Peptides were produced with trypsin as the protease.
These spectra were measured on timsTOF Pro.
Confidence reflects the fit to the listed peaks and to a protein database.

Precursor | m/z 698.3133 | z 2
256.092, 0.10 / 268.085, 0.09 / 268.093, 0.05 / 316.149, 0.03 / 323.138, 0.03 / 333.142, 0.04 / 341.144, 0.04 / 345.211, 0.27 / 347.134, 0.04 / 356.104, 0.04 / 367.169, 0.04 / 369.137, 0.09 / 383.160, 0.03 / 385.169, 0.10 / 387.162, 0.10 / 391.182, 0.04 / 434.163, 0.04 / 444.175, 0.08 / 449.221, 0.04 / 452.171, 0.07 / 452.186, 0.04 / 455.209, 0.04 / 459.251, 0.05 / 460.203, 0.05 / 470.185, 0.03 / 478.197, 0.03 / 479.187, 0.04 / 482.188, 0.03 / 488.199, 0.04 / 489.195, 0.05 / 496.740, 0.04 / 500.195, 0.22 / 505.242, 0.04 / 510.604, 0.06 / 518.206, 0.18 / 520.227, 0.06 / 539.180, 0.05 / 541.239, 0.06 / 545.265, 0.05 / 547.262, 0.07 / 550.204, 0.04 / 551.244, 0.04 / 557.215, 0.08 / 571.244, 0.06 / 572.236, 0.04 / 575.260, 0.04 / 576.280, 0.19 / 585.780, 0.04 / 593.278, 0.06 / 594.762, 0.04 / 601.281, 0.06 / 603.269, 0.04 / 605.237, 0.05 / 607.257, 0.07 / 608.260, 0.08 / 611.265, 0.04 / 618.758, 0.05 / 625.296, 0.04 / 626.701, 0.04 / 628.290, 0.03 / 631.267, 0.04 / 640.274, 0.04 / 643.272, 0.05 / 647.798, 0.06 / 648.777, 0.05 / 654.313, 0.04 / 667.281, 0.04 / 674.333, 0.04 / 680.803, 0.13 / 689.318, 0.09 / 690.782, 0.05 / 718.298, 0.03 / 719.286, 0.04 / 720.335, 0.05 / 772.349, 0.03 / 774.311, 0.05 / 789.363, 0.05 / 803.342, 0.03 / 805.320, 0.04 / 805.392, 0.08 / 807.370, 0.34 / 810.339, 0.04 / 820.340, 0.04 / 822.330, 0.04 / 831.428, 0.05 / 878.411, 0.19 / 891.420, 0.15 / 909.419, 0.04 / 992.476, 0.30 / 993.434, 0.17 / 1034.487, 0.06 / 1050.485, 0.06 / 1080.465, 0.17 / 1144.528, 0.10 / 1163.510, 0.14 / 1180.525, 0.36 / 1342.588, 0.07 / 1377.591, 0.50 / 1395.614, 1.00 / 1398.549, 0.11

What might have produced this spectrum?
VDTSDASLSEDEK
How sure: fairly confident

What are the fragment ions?
391.18 y3+ | 520.23 y4+ | 607.26 y5+ | 720.34 y6+ | 807.37 y7+ | 878.41 y8+ | 993.43 y9+ | 1080.47 y10+ | 648.78 y12++ | 316.15 b3+ | 518.21 b5+ | 789.36 b8+ | 1163.51 y11-H2O+ | 385.17 b4-H2O+ | 500.20 b5-H2O+ | 571.24 b6-H2O+ | 1395.61 prec+